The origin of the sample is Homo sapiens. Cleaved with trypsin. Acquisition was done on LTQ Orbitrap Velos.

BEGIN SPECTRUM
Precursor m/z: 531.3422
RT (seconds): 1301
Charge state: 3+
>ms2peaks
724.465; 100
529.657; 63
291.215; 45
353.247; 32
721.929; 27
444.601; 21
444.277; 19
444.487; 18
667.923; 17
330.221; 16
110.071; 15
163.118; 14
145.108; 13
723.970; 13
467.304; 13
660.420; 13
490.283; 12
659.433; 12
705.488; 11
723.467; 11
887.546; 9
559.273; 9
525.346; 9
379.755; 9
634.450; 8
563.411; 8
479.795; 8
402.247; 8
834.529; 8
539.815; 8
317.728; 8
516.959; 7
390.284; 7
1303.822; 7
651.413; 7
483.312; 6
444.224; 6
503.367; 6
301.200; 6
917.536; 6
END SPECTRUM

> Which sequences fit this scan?
[+144.1021]-LK[+144.1021]EVEAAK[+144.1021]K[+144.1021], 0.99

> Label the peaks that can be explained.
whole tag 145.108
y1 291.215
y3 2+ 317.728
b3 2+ 330.221
y4 2+ 353.247
b4 2+ 379.755
b5 2+ 444.277
y6 2+ 467.304
b6 2+ 479.795
precursor-H2O 3+ 525.346
y2 563.411
y3 634.450
b8 2+ 651.413
b3 659.433
y8 2+ 667.923
y4 705.488
y5 834.529
b5 887.546